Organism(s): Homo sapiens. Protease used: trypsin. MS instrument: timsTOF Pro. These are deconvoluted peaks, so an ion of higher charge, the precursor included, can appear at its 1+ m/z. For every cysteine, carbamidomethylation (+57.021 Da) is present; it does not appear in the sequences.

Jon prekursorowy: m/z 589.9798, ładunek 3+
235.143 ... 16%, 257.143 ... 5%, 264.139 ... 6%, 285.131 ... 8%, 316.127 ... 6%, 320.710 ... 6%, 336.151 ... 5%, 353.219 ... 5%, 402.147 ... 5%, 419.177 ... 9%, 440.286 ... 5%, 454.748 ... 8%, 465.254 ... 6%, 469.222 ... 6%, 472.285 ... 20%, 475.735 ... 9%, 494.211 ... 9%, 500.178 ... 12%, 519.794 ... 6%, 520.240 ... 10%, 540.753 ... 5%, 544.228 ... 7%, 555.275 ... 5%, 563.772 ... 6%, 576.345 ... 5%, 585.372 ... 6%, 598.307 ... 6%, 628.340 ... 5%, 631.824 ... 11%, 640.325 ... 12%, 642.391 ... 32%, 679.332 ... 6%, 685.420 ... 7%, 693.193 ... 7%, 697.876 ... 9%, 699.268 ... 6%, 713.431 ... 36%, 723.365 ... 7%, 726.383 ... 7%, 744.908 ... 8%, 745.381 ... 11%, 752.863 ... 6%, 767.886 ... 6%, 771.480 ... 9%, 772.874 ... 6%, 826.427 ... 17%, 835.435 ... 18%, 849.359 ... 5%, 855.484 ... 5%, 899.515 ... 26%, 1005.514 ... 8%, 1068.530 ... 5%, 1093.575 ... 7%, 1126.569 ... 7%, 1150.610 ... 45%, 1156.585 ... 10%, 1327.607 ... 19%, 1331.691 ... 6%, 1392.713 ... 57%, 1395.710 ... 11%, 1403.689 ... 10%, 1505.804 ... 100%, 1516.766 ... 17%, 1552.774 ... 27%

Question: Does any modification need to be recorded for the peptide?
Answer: No reportable modification.

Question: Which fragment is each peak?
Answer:
235.14  a2
472.29  y4
563.77  b10^2
585.37  y5
640.33  b12-NH3^2
642.39  y6
713.43  y7
826.43  y15-NH3^2
899.52  y8
1093.58  y10
1150.61  y11
1392.71  y13
1505.80  y14

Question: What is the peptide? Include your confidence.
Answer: VYLNQGGHWAGISPLR - 99%

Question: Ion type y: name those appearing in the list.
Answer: y4, y5, y6, y7, y8, y10, y11, y13 and y14.

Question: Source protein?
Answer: Integrin alpha-7 (ITGA7, Q13683), residues 401 to 416.

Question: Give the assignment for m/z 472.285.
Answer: The peak at m/z 472.285 comes from y4, that is, the last 4 residues (SPLR), charge 1+.